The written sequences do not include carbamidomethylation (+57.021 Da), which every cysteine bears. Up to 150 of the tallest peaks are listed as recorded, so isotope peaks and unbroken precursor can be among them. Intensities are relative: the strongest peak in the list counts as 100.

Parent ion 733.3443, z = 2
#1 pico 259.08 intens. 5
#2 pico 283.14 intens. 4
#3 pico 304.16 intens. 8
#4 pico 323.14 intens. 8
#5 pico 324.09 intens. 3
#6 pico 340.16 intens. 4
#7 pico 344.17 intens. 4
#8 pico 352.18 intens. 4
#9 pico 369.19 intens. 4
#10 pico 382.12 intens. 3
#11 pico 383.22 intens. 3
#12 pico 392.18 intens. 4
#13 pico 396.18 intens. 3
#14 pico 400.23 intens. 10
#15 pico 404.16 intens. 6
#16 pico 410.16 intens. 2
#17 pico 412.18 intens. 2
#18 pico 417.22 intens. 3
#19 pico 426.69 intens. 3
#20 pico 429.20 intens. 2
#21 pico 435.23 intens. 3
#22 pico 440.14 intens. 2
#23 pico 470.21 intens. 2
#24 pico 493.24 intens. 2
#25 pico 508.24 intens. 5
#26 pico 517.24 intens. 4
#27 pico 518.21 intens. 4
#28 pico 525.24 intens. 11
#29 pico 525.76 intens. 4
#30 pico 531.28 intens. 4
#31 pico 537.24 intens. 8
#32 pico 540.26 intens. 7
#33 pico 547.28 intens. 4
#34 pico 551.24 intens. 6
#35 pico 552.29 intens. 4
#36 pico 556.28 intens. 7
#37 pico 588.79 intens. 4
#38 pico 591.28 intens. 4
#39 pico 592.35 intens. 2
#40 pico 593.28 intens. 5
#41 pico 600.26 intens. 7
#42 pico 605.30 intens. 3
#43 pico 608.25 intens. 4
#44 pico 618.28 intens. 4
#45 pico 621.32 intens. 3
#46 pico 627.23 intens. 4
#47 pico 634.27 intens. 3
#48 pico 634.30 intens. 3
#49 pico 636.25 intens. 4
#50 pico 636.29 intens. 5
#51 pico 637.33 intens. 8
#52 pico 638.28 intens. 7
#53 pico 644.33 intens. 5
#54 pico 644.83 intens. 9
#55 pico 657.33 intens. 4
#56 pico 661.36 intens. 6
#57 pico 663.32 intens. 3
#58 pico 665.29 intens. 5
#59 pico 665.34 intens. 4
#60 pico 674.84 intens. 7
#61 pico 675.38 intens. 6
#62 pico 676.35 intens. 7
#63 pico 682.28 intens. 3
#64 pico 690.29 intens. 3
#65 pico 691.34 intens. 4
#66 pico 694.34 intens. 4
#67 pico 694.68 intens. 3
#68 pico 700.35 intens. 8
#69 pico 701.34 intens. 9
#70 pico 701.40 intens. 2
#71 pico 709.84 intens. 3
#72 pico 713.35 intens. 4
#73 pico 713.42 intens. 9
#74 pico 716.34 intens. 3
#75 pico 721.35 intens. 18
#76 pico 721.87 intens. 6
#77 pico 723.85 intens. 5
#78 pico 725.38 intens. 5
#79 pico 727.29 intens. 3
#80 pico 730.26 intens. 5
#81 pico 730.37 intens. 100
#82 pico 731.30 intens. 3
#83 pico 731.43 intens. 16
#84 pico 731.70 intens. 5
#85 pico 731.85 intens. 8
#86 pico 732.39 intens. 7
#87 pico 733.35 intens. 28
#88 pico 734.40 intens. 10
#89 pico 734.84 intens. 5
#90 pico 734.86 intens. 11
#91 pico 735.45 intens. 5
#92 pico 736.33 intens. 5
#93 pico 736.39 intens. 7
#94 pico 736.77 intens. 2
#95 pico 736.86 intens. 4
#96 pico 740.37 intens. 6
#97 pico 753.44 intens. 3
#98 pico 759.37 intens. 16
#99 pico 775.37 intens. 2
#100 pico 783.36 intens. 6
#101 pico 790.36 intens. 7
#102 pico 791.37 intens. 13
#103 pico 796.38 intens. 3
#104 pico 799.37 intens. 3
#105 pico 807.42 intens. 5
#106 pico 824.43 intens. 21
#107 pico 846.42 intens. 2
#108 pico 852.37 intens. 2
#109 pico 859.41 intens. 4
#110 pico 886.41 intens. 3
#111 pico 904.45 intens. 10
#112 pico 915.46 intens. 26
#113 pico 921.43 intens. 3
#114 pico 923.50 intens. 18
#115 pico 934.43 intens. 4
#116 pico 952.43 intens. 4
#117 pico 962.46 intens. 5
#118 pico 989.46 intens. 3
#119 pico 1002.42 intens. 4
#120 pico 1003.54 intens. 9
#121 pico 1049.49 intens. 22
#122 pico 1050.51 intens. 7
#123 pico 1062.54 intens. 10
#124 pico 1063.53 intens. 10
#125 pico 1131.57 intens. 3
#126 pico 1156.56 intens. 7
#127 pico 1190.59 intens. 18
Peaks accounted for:
| m/z | ion |
|---|---|
| 400.23 | y3+ |
| 759.37 | y7+ |
| 915.46 | y9+ |
| 1062.54 | y10+ |
| 1190.59 | y11+ |
| 404.16 | b3+ |
| 608.25 | b5+ |
| 952.43 | b9+ |
| 259.08 | b2-NH3+ |
| 340.16 | b3-CH4SO+ |
| 690.29 | b6-NH3+ |
| 733.35 | parent++ |
| 1063.53 | y10+ M+1 |
Best hit: M(ox)QQFGVSGTNPQR [0.90]
PTMs: oxidation on M1 | Calculated mass: 1464.6780 Da | Explained intensity: 17% | Backbone bonds with an ion: 7 of 12 | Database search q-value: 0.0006 | Stretches of unproven order: M1-Q2, S7-T9, P11-R13

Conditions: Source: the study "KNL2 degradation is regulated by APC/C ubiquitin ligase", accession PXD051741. The sample derives from Arabidopsis thaliana. Conditions of this sample: extract: IgG bead affinity purification, in-gel tryptic digest. Proteolysis was carried out with trypsin. Acquisition was done on maXis.